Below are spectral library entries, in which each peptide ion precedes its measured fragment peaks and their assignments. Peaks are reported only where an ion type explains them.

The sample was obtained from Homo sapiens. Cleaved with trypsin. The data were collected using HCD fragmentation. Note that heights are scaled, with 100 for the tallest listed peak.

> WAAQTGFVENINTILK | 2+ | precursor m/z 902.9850
'258.124': 100 (b2) / '159.091': 96 (imm. W) / '120.081': 90 (imm. F) / '230.130': 69 (a2) / '129.102': 66 (y1-H2O) / '147.113': 54 (y1)
'944.550': 41 (y8) / '130.087': 36 (y1-NH3) / '329.160': 35 (b3) / '101.071': 34 (imm. Q) / '1247.689': 34 (y11) / '260.197': 33 (y2)
'1043.606': 32 (y9) / '588.370': 32 (y5) / '474.330': 22 (y4) / '815.500': 22 (y7) / '102.055': 21 (imm. E) / '301.152': 20 (internal AQT)
'306.143': 12 (internal TGF) / '1190.667': 10 (y10)
Conf.: very strong, 99%

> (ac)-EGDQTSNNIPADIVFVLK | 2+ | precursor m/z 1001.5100
'397.208': 100 (internal IPAD) / '643.345': 96 (internal PADIVF) / '284.124': 91 (internal PAD) / '506.335': 88 (y4) / '496.277': 83 (internal PADIV) / '555.208': 68 (b5-H2O)
'260.197': 62 (y2) / '326.098': 45 (b3-H2O) / '147.113': 41 (y1) / '211.072': 40 (b2-H2O) / '573.218': 38 (b5) / '605.403': 38 (y5)
'359.264': 37 (y3) / '120.081': 36 (imm. F) / '129.102': 35 (y1-H2O) / '472.167': 30 (b4) / '344.108': 26 (b3) / '417.172': 22 (internal TSNN)
'101.071': 21 (imm. Q) / '360.228': 21 (internal IVF) / '346.211': 19 (internal VFV) / '1114.687': 19 (y10) / '130.087': 13 (y1-NH3) / '459.297': 12 (internal IVFV)
'429.211': 12 (internal SNNI) / '871.307': 12 (b8-NH3) / '454.161': 11 (b4-H2O) / '888.335': 11 (b8) / '242.187': 10 (y2-H2O) / '718.491': 10 (y6)
Conf.: very strong, 99%

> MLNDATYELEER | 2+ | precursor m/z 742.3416
'217.138': 100 (a2) / '939.445': 72 (y7) / '1239.554': 67 (y10) / '838.395': 54 (y6) / '1010.482': 38 (y8) / '1125.510': 36 (y9)
'245.132': 29 (b2) / '675.332': 22 (y5) / '546.293': 19 (y4) / '230.077': 15 (internal ND) / '175.119': 15 (y1) / '304.163': 14 (y2)
'474.204': 13 (b4) / '301.116': 12 (internal NDA) / '433.206': 11 (y3) / '1222.526': 11 (y10-NH3) / '343.161': 10 (internal LND) / '359.176': 8 (b3)
'1352.643': 6 (y11) / '402.162': 3 (internal NDAT) / '136.076': 3 (imm. Y) / '414.198': 3 (internal LNDA) / '992.467': 3 (y8-H2O) / '611.269': 3 (y10-H2O 2+)
'293.114': 2 (internal YE) / '228.135': 2 (internal LN) / '657.318': 2 (y5-H2O)
Conf.: very strong, 99%